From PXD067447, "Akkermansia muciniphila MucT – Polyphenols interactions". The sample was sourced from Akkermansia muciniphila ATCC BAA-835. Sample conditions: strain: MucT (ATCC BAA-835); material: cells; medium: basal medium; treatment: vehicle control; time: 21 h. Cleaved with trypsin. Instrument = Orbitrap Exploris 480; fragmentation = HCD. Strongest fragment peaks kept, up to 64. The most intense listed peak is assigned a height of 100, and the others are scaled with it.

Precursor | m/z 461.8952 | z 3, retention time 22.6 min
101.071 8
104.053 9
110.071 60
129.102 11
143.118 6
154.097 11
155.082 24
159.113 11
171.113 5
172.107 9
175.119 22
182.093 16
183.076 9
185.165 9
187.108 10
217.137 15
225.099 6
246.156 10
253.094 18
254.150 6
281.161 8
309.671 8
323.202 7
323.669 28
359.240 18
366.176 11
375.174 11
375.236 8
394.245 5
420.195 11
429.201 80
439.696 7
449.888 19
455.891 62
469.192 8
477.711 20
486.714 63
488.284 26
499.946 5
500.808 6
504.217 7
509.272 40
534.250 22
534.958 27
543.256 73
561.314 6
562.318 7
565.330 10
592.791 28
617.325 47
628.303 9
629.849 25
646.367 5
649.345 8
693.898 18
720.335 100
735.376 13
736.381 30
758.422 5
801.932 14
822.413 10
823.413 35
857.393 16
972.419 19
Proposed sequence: QAVLDHCEELAR (confidence 99%)
Modified residues: none
Molecular formula: C57H94N18O20S
Calculated mass: 1382.6612 Da
Mass error: +1.8 ppm
Matched intensity: 70%
Bond coverage: 11 of 11
Protein's organism: Akkermansia muciniphila
Measured neutral mass: 1382.664 Da
Stretches of unproven order: none
Fragment matches: y1 +R 175.119, y2 +A 246.156, y3 +L 359.240, y4 +E 488.284, y5 +E 617.325, y6 +C 720.335, y7 +H 857.393, y7²⁺ 429.201, y8 +D 972.419, y8²⁺ 486.714, y9²⁺ +L 543.256, y10²⁺ +V 592.791, y11²⁺ +A 628.303, y7-H2O²⁺ 420.195, y8-H2O²⁺ 477.711, y9-H2O²⁺ 534.250, b2-H2O 182.093, b2-NH3 183.076, b3-H2O 281.161, b4-H2O 394.245, b5-H2O 509.272, b6-H2O²⁺ 323.669, b7-H2O²⁺ 375.174, b8-H2O²⁺ 439.696, b9-H2O²⁺ 504.217, a1 101.071, a2 172.107, parent-H2O³⁺ 455.891, int AV-CO 143.118, int AV 171.113, int DH-CO 225.099, int DH 253.094, int LDH 366.176, immonium H 110.071
Probably co-isolated: VSSSWLSR, 2+, precursor 461.24. Ions: b2 187.108, y3 375.236, y4 561.314, y6 735.376, y7 822.413